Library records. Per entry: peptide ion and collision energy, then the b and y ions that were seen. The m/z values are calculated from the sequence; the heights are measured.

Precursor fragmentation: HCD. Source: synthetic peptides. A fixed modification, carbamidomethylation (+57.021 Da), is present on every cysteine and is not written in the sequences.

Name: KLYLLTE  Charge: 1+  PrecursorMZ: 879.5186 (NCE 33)
{518.334, 1.00} = b4, {631.418, 0.89} = b5, {405.250, 0.48} = b3, {249.108, 0.34} = y2, {732.465, 0.24} = b6
{242.186, 0.23} = b2, {362.192, 0.12} = y3, {638.340, 0.05} = y5, {148.060, 0.04} = y1

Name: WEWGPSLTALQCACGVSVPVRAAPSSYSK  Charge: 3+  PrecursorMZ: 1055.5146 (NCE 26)
{1155.073, 1.00} = y22²⁺, {316.129, 0.97} = b2, {1332.168, 0.88} = y26²⁺, {1303.657, 0.82} = y25²⁺, {1104.549, 0.57} = y21²⁺
{1069.030, 0.50} = y20²⁺, {1012.488, 0.42} = y19²⁺, {1425.207, 0.40} = y27²⁺, {559.230, 0.39} = b4, {948.459, 0.38} = y18²⁺
{1162.621, 0.32} = y11, {668.325, 0.31} = y6, {581.814, 0.22} = y11²⁺, {674.865, 0.19} = y13²⁺, {957.446, 0.18} = b8
{1211.615, 0.18} = y23²⁺, {502.208, 0.17} = b3, {868.443, 0.15} = y17²⁺, {856.399, 0.12} = b7, {832.925, 0.11} = y16²⁺
{1348.722, 0.11} = y13, {752.910, 0.10} = y15²⁺, {1255.130, 0.10} = y24²⁺, {1141.568, 0.07} = b10, {1504.812, 0.07} = y15
{147.113, 0.06} = y1, {234.145, 0.06} = y2, {397.208, 0.06} = y3, {739.362, 0.06} = y7, {631.349, 0.04} = y12²⁺
{743.315, 0.04} = b6, {810.399, 0.04} = y8, {966.500, 0.04} = y9, {1261.690, 0.04} = y12, {1664.842, 0.03} = y16
{1735.880, 0.03} = y17

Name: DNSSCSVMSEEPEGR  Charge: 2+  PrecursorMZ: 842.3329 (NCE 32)
{934.393, 1.00} = y8, {458.236, 0.85} = y4, {803.353, 0.72} = y7, {1120.494, 0.50} = y10, {1033.462, 0.37} = y9
{232.140, 0.31} = y2, {587.278, 0.31} = y5, {230.077, 0.29} = b2, {1280.525, 0.19} = y11, {716.321, 0.15} = y6
{1367.557, 0.13} = y12, {317.109, 0.10} = b3, {404.141, 0.08} = b4, {1454.589, 0.06} = y13